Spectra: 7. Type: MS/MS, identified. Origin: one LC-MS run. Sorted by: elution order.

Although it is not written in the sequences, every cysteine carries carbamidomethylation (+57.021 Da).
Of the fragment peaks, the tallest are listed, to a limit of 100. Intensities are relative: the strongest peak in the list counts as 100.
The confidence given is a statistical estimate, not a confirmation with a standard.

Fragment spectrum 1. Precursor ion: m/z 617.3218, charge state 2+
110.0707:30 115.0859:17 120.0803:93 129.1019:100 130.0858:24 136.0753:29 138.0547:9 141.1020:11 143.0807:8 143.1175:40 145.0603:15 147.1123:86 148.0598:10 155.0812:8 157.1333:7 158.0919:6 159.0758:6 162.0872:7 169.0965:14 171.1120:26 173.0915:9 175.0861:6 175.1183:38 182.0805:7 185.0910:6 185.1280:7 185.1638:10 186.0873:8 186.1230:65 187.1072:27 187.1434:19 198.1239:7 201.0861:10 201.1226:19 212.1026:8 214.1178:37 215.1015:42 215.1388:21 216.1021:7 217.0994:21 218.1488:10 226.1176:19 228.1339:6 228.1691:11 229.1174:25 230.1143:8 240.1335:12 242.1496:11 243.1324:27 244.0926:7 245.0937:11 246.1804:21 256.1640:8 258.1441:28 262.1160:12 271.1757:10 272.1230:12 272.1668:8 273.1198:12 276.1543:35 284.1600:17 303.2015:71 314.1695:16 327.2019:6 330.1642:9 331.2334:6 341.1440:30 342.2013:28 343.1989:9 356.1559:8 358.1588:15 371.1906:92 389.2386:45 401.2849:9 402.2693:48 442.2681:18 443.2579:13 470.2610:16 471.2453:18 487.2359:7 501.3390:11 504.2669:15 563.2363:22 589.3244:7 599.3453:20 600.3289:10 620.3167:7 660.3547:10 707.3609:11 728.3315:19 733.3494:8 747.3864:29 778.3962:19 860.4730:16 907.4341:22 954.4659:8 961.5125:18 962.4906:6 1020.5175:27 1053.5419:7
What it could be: {"SGQTLSAEELAK": "90%"}
Elemental formula: C51H88N14O21 | Explained intensity: 19% | Backbone bonds with an ion: 9 of 11 | Order taken from the database: S1-G2
Identified fragments: 129.1019 is y1-H2O+; 130.0858 is y1-NH3+; 145.0603 is b2+; 147.1123 is y1+; 201.1226 is y2-NH3+; 218.1488 is y2+; 273.1198 is b3+; 331.2334 is y3+; 356.1559 is b4-H2O+; 442.2681 is y4-H2O+; 589.3244 is y5+; 660.3547 is y6+; 747.3864 is y7+; 860.4730 is y8+; 961.5125 is y9+

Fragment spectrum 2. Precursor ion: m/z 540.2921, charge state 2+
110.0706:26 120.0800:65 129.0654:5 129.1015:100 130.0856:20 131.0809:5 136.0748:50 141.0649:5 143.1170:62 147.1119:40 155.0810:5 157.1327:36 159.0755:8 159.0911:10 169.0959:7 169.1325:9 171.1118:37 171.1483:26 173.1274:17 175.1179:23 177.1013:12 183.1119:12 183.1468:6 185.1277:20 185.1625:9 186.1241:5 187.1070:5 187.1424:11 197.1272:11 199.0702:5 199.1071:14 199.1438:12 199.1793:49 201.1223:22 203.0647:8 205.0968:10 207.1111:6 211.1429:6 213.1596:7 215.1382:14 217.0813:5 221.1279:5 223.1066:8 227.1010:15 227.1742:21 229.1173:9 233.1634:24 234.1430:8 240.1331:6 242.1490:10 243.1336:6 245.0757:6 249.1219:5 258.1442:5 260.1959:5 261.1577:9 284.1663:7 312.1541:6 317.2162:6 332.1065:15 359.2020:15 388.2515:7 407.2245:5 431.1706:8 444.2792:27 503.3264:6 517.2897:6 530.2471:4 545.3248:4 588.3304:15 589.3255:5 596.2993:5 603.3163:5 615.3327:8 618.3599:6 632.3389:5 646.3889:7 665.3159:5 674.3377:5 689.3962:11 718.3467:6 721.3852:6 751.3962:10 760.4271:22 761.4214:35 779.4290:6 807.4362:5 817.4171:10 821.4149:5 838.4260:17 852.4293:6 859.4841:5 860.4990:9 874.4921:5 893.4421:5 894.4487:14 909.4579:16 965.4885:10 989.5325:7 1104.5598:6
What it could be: {"GLASYAEAGIK": "99%"}
Elemental formula: C48H78N12O16 | Explained intensity: 30% | Backbone bonds with an ion: 9 of 10 | Order taken from the database: G1-L2
Identified fragments: 129.1015 is y1-H2O+; 130.0856 is y1-NH3+; 136.0748 is imm. Y; 143.1170 is a2+; 147.1119 is y1+; 171.1118 is b2+; 242.1490 is b3+; 260.1959 is y2+; 317.2162 is y3+; 388.2515 is y4+; 517.2897 is y5+; 588.3304 is y6+; 751.3962 is y7+; 838.4260 is y8+; 909.4579 is y9+

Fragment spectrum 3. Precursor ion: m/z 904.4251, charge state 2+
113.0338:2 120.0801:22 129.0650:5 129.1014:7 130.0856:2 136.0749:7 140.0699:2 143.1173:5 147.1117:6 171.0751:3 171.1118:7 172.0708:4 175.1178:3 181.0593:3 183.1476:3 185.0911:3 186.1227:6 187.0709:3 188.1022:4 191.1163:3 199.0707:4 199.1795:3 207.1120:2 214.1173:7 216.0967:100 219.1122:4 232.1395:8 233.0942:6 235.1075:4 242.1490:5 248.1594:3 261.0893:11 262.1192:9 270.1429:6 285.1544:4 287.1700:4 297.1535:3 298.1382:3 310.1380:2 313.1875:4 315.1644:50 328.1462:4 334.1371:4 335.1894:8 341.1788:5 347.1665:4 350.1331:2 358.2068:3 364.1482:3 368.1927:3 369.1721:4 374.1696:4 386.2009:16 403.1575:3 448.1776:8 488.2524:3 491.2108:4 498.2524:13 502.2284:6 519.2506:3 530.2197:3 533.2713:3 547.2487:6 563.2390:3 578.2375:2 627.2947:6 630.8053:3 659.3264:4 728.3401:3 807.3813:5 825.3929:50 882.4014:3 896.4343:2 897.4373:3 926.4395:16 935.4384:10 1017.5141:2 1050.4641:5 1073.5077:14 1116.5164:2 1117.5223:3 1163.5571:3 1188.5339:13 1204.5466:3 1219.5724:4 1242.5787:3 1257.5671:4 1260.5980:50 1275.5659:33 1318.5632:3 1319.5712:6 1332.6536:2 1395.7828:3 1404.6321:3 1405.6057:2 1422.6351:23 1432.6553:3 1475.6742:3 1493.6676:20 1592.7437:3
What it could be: {"TNVAFSDFTPTEYSTK": "99%"}
Elemental formula: C81H118N18O29 | Explained intensity: 67% | Backbone bonds with an ion: 14 of 15 | Order taken from the database: T1-N2
Identified fragments: 120.0801 is imm. F; 129.1014 is y1-H2O+; 130.0856 is y1-NH3+; 136.0749 is imm. Y; 143.1173 is int VA-CO; 147.1117 is y1+; 171.1118 is int VA; 186.1227 is int NV-CO; 188.1022 is a2+; 191.1163 is int AF-CO; 199.0707 is b2-NH3+; 207.1120 is int FS-CO; 214.1173 is int NV; 216.0967 is b2+; 219.1122 is int AF; 235.1075 is int FS; 248.1594 is y2+; 285.1544 is int NVA; 287.1700 is a3+; 297.1535 is b3-H2O+; 298.1382 is b3-NH3+; 310.1380 is int PTE-H2O; 315.1644 is b3+; 328.1462 is int PTE; 335.1894 is y3+; 350.1331 is int FSD; 358.2068 is a4+; 364.1482 is int DFT; 368.1927 is b4-H2O+; 369.1721 is b4-NH3+; 386.2009 is b4+; 491.2108 is int PTEY; 498.2524 is y4+; 533.2713 is b5+; 578.2375 is int PTEYS; 627.2947 is y5+; 728.3401 is y6+; 807.3813 is y7-H2O+; 825.3929 is y7+; 882.4014 is b8+; 926.4395 is y8+; 1073.5077 is y9+; 1188.5339 is y10+; 1275.5659 is y11+; 1404.6321 is y12-H2O+; 1405.6057 is y12-NH3+; 1422.6351 is y12+; 1493.6676 is y13+; 1592.7437 is y14+
Apparently also in the isolation window: EMLIDSGYYTEDQIK (2+), giving 261.0893 is b2+; 374.1696 is b3+; 896.4343 is y7+; 1116.5164 is y9+; 1318.5632 is y11+

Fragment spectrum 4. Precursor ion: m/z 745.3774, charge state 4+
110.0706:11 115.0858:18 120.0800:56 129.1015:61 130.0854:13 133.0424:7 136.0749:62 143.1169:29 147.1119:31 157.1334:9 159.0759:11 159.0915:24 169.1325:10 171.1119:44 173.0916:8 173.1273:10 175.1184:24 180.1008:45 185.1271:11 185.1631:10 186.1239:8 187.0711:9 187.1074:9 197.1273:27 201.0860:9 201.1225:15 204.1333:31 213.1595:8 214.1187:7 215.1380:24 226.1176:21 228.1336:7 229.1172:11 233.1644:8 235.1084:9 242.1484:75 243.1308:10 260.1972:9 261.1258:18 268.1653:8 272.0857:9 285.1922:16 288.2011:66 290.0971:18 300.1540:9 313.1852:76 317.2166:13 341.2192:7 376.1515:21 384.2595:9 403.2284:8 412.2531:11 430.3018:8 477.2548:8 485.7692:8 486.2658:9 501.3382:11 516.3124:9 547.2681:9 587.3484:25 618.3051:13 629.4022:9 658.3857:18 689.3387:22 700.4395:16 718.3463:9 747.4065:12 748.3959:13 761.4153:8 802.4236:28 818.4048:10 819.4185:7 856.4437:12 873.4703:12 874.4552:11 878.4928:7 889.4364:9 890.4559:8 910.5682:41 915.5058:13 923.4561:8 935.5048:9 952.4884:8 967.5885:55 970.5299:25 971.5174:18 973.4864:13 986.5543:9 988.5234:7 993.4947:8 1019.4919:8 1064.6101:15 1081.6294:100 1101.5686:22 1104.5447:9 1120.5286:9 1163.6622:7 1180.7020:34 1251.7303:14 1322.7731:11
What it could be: {"LM[Oxidation]DLSINKNWIDKEEYPQSAAIDLR": "99%"}
Elemental formula: C131H208N34O43S | Explained intensity: 21% | Backbone bonds with an ion: 11 of 24 | Order taken from the database: L1-M2, L4-E15, Q18-S19
Identified fragments: 136.0749 is imm. Y; 159.0915 is imm. W; 175.1184 is y1+; 197.1273 is b2-CH4SO+; 261.1258 is b2+; 288.2011 is y2+; 376.1515 is b3+; 403.2284 is y3+; 477.2548 is y9-NH3++; 485.7692 is y9++; 516.3124 is y4+; 587.3484 is y5+; 658.3857 is y6+; 856.4437 is y8-NH3+; 873.4703 is y8+; 923.4561 is b15++; 970.5299 is y9+; 993.4947 is precursor+++

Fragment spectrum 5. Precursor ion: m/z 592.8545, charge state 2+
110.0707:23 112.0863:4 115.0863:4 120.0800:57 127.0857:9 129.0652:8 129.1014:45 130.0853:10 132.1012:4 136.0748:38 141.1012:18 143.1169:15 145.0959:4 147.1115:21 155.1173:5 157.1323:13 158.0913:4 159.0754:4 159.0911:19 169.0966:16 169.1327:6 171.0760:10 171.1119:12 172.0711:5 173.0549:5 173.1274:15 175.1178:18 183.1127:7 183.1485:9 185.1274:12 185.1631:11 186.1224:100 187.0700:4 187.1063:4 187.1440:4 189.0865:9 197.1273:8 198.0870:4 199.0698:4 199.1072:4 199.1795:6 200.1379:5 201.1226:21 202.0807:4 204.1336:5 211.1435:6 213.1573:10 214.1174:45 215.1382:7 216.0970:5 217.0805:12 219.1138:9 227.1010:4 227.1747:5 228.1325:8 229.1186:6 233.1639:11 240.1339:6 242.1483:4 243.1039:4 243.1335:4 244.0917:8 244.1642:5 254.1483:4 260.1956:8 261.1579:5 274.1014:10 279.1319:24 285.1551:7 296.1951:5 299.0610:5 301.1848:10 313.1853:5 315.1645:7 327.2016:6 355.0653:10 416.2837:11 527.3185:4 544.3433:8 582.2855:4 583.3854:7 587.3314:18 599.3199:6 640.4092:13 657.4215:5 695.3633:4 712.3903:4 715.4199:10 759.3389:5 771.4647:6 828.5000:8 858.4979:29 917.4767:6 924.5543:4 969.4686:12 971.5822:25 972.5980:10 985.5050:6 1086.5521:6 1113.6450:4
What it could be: {"NVISNIQGVLK": "99%"}
Elemental formula: C52H93N15O16 | Explained intensity: 31% | Backbone bonds with an ion: 8 of 10 | Order taken from the database: N1-V2, G8-V9
Identified fragments: 129.1014 is y1-H2O+; 130.0853 is y1-NH3+; 147.1115 is y1+; 186.1224 is a2+; 214.1174 is b2+; 260.1956 is y2+; 285.1551 is int QGV; 315.1645 is int ISN; 327.2016 is b3+; 416.2837 is y4+; 527.3185 is y5-NH3+; 544.3433 is y5+; 657.4215 is y6+; 771.4647 is y7+; 858.4979 is y8+; 971.5822 is y9+

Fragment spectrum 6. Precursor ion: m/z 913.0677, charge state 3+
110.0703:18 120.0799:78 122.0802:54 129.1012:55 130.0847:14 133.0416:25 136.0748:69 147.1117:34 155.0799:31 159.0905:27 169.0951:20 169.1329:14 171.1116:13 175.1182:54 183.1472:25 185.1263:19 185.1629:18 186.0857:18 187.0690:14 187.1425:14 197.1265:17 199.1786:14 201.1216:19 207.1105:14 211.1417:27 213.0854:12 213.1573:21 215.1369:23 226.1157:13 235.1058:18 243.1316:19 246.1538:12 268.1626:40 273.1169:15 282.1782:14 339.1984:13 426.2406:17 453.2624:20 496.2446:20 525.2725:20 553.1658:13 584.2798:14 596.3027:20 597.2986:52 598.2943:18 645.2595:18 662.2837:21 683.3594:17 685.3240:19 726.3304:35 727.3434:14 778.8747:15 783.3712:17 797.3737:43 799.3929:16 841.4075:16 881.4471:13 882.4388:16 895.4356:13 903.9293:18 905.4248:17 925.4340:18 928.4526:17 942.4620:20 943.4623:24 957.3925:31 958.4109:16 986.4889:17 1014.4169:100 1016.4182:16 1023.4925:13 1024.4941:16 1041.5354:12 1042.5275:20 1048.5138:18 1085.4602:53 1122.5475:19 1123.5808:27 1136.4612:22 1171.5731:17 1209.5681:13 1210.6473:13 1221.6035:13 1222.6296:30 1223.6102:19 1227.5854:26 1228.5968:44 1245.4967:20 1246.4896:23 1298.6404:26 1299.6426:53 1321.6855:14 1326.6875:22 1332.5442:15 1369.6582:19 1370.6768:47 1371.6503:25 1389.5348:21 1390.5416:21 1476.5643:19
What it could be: {"GSQFNQPLLEFSGSCAGCAETSYAR": "99%"}
Elemental formula: C115H173N33O41S2 | Explained intensity: 32% | Backbone bonds with an ion: 15 of 24 | Order taken from the database: G1-Q3, F4-Q6, P7-F11, S22-Y23
Identified fragments: 120.0799 is imm. F; 133.0416 is imm. C(cam); 136.0748 is imm. Y; 175.1182 is y1+; 246.1538 is y2+; 273.1169 is b3+; 339.1984 is int QPL; 496.2446 is y4+; 597.2986 is y5+; 645.2595 is b6-NH3+; 662.2837 is b6+; 726.3304 is y6+; 797.3737 is y7+; 957.3925 is y8+; 1014.4169 is y9+; 1085.4602 is y10+; 1245.4967 is y11+; 1246.4896 is y11+ isotope; 1332.5442 is y12+; 1389.5348 is y13+; 1390.5416 is y13+ isotope; 1476.5643 is y14+

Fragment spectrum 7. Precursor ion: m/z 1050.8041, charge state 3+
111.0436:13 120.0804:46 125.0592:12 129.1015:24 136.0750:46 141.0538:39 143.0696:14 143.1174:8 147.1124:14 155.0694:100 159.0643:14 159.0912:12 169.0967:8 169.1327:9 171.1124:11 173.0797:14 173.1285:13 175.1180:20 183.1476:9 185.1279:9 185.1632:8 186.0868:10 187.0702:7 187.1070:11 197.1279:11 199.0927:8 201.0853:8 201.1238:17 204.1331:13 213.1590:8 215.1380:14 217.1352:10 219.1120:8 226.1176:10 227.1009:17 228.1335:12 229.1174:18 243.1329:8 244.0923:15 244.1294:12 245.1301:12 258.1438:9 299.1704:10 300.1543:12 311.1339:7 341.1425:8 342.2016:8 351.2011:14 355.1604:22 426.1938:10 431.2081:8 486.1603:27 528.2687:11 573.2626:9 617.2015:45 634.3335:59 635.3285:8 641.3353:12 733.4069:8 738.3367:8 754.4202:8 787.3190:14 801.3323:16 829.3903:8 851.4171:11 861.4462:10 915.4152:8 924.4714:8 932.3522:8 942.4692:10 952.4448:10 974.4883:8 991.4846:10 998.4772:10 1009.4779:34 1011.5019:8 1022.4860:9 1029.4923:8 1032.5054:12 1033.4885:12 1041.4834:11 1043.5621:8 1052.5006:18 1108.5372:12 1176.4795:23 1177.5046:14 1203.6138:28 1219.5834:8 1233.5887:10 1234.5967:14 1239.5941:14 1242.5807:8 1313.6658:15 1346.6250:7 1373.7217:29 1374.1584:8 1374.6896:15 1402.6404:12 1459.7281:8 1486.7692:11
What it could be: {"MIVEGECDELPEQAFYMVGTIDEAFEK": "90%"}
Elemental formula: C138H208N30O48S3 | Explained intensity: 21% | Backbone bonds with an ion: 10 of 26 | Order taken from the database: M1-I2, V3-L10, P11-F15, D22-E26
Identified fragments: 120.0804 is imm. F; 129.1015 is y1-H2O+; 136.0750 is imm. Y; 147.1124 is y1+; 217.1352 is a2+; 245.1301 is b2+; 258.1438 is y2-H2O+; 738.3367 is y6+; 801.3323 is b7-H2O+; 851.4171 is y7+; 952.4448 is y8+; 991.4846 is y9-H2O+; 1009.4779 is y9+; 1108.5372 is y10+; 1176.4795 is b10+; 1239.5941 is y11+; 1402.6404 is y12+

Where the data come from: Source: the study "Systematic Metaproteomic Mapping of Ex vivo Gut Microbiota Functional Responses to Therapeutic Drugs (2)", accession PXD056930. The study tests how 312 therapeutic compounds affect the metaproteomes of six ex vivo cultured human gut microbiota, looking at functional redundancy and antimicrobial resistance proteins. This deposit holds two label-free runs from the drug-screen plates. The sample: organism: human gut metagenome; material: feces (ex vivo cultured gut microbiota). Peptides were generated by digestion with trypsin. The instrument in this experiment was Orbitrap Exploris 480; ions were fragmented by HCD.